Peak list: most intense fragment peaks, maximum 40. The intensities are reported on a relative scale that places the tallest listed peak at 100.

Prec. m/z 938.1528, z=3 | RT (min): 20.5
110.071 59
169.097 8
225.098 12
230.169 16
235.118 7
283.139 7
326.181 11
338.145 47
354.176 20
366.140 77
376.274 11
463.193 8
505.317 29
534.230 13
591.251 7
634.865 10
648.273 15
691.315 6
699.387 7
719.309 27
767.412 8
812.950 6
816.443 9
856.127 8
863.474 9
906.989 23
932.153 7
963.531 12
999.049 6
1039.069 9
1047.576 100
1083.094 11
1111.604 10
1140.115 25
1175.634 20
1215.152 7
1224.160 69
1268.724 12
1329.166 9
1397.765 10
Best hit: [Acetyl]-ADHPAGGAPALSTNIESGK[TMT6plex]FDEK[TMT6plex] (secure)
Modified residues: acetylation on the N-terminus, a TMT 6/10/11-plex tag on K19 and a TMT 6/10/11-plex tag on K23
Error: -2.8 ppm
Intensity explained: 95%
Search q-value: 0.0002
Protein: Plasma membrane ATPase (CTHT_0008510, G0S027)
Taxon: Chaetomium thermophilum
Ions assigned:
376.274 → y1
505.317 → y2
767.412 → y4
1268.724 → y7
634.865 → y7^2
1397.765 → y8
699.387 → y8^2
812.950 → y10^2
863.474 → y11^2
906.989 → y12^2
963.531 → y13^2
999.049 → y14^2
1047.576 → y15^2
1083.094 → y16^2
1111.604 → y17^2
1140.115 → y18^2
1175.634 → y19^2
1224.160 → y20^2
816.443 → y20^3
366.140 → b3
463.193 → b4
534.230 → b5
591.251 → b6
648.273 → b7
719.309 → b8
1039.069 → y15-NH3^2
1215.152 → y20-H2O^2
338.145 → a3
691.315 → a8
932.153 → precursor-H2O^3
169.097 → internal PA
235.118 → internal HP
283.139 → internal PAGG
354.176 → internal PAGGA
110.071 → immonium H
230.169 → whole tag

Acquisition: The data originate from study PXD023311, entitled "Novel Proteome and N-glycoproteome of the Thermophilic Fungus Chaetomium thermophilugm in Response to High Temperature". Sample origin: Thermochaetoides thermophila. Recorded for this sample: strain: CGMCC 3.17990; material: mycelium; medium: CCM medium; time: 3 days growth; temperature: 30, 50 and 55 °C mixed in one TMT set; fraction: 9. The digesting enzyme was trypsin. Run on Q Exactive Plus, fragmented with HCD.